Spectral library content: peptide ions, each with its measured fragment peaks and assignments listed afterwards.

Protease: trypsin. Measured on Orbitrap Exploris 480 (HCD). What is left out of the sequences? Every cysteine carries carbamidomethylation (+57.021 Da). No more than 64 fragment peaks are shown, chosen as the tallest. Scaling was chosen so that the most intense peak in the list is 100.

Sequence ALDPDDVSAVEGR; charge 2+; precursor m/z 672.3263
Peak: 101.071 / 3; Peak: 110.072 / 5; Peak: 120.081 / 5; Peak: 129.102 / 8; Peak: 136.076 / 4; Peak: 141.102 / 4
Peak: 143.118 / 3; Peak: 147.113 / 4; Peak: 157.133 / 67 "a2"; Peak: 169.097 / 4; Peak: 171.149 / 7; Peak: 173.128 / 4
Peak: 175.119 / 10 "y1"; Peak: 183.149 / 4; Peak: 184.072 / 3; Peak: 185.094 / 9; Peak: 185.128 / 49 "b2"; Peak: 199.143 / 5
Peak: 201.123 / 3 "internal LD-28"; Peak: 213.086 / 15 "internal DP"; Peak: 228.170 / 4; Peak: 229.093 / 3; Peak: 229.118 / 9 "internal LD"; Peak: 232.140 / 15 "y2"
Peak: 300.155 / 33 "b3"; Peak: 328.113 / 25 "internal DPD"; Peak: 343.231 / 3; Peak: 361.182 / 13 "y3"; Peak: 388.188 / 3; Peak: 399.187 / 7
Peak: 400.181 / 3; Peak: 427.180 / 10 "internal PDDV"; Peak: 443.139 / 16 "internal DPDD"; Peak: 457.278 / 9; Peak: 460.250 / 13 "y4"; Peak: 514.208 / 6
Peak: 522.750 / 66 "y10^2"; Peak: 525.253 / 7; Peak: 531.288 / 19 "y5"; Peak: 532.303 / 4; Peak: 542.204 / 10; Peak: 571.265 / 4
Peak: 580.267 / 11 "y11^2"; Peak: 618.319 / 78 "y6"; Peak: 629.327 / 4; Peak: 644.318 / 6; Peak: 654.295 / 3; Peak: 663.329 / 4
Peak: 676.352 / 8; Peak: 717.390 / 25 "y7"; Peak: 726.331 / 4 "b7"; Peak: 728.397 / 6; Peak: 789.435 / 17; Peak: 832.415 / 27 "y8"
Peak: 888.500 / 4; Peak: 905.432 / 4; Peak: 945.520 / 16; Peak: 947.445 / 28 "y9"; Peak: 1044.495 / 100 "y10"; Peak: 1096.566 / 3
Peak: 1115.566 / 5; Peak: 1159.521 / 40 "y11"; Peak: 1245.659 / 3; Peak: 1246.619 / 4
Probability correct: 0.99

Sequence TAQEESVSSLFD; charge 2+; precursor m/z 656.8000
Peak: 101.071 / 7 "imm. Q"; Peak: 102.055 / 8 "imm. E"; Peak: 110.071 / 3; Peak: 120.081 / 100 "imm. F"; Peak: 129.102 / 9; Peak: 134.045 / 3 "y1"
Peak: 136.076 / 12; Peak: 147.113 / 4; Peak: 155.082 / 3 "b2-18"; Peak: 157.133 / 4; Peak: 159.091 / 7; Peak: 173.092 / 7 "b2"
Peak: 175.119 / 7; Peak: 183.149 / 8; Peak: 185.092 / 4; Peak: 185.128 / 3; Peak: 187.072 / 3; Peak: 187.144 / 5
Peak: 201.087 / 6; Peak: 201.123 / 4 "internal SL"; Peak: 211.144 / 4; Peak: 213.087 / 5; Peak: 215.139 / 3; Peak: 233.165 / 4 "internal LF-28"
Peak: 261.160 / 4 "internal LF"; Peak: 270.143 / 4; Peak: 281.113 / 40 "y2"; Peak: 298.176 / 3; Peak: 328.113 / 3; Peak: 369.140 / 3 "internal QEE-18"
Peak: 387.149 / 5 "internal QEE"; Peak: 430.192 / 3 "b4"; Peak: 501.250 / 3; Peak: 559.231 / 4 "b5"; Peak: 586.261 / 4; Peak: 600.337 / 6
Peak: 601.347 / 6; Peak: 628.239 / 4; Peak: 635.346 / 3; Peak: 646.266 / 5 "b6"; Peak: 690.345 / 3; Peak: 713.435 / 4
Peak: 714.443 / 6; Peak: 715.438 / 4; Peak: 716.403 / 4; Peak: 727.324 / 9 "b7-18"; Peak: 745.336 / 7 "b7"; Peak: 764.382 / 3
Peak: 814.357 / 4 "b8-18"; Peak: 827.519 / 5; Peak: 828.531 / 6; Peak: 829.488 / 3; Peak: 838.496 / 3; Peak: 883.380 / 11
Peak: 901.385 / 5 "b9-18"; Peak: 943.464 / 3; Peak: 996.467 / 3; Peak: 1001.497 / 4; Peak: 1014.472 / 4 "b10-18"; Peak: 1031.510 / 3
Peak: 1101.543 / 5; Peak: 1102.544 / 6; Peak: 1103.532 / 3; Peak: 1127.569 / 3
Probability correct: 0.99

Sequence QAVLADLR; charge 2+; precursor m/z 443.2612
Peak: 101.071 / 12 "a1"; Peak: 102.055 / 9; Peak: 110.071 / 14; Peak: 120.081 / 45; Peak: 129.066 / 12; Peak: 129.102 / 21
Peak: 136.075 / 10; Peak: 143.118 / 10 "internal AV-28"; Peak: 147.113 / 7; Peak: 154.097 / 17; Peak: 155.081 / 14; Peak: 156.076 / 5
Peak: 157.133 / 9 "internal LA-28"; Peak: 171.112 / 10 "internal AV"; Peak: 172.108 / 16 "a2"; Peak: 173.128 / 19; Peak: 175.119 / 25 "y1"; Peak: 182.092 / 25 "b2-18"
Peak: 183.076 / 5 "b2-17"; Peak: 185.128 / 5 "internal LA"; Peak: 185.164 / 8; Peak: 191.117 / 4; Peak: 199.180 / 5; Peak: 200.102 / 18 "b2"
Peak: 201.123 / 12; Peak: 215.138 / 5; Peak: 219.149 / 9; Peak: 221.105 / 7; Peak: 226.118 / 14; Peak: 235.107 / 11
Peak: 239.094 / 5; Peak: 240.098 / 7; Peak: 248.113 / 6; Peak: 249.097 / 17; Peak: 254.149 / 7; Peak: 281.160 / 11 "b3-18"
Peak: 282.142 / 9 "b3-17"; Peak: 288.202 / 100 "y2"; Peak: 299.171 / 11 "b3"; Peak: 303.176 / 5; Peak: 322.187 / 5; Peak: 368.679 / 7
Peak: 394.247 / 5 "b4-18"; Peak: 395.236 / 5; Peak: 403.229 / 15 "y3"; Peak: 404.194 / 7; Peak: 407.196 / 6; Peak: 434.256 / 40 "precursor-18^2"
Peak: 434.750 / 13 "precursor-17^2"; Peak: 435.216 / 8; Peak: 474.265 / 52 "y4"; Peak: 508.250 / 18; Peak: 516.266 / 6; Peak: 580.308 / 25 "b6-18"
Peak: 587.350 / 62 "y5"; Peak: 621.334 / 22; Peak: 678.328 / 7; Peak: 684.305 / 5; Peak: 686.419 / 48 "y6"; Peak: 736.350 / 7
Peak: 742.326 / 8; Peak: 757.458 / 11 "y7"; Peak: 772.434 / 11; Peak: 807.389 / 6
Probability correct: 0.98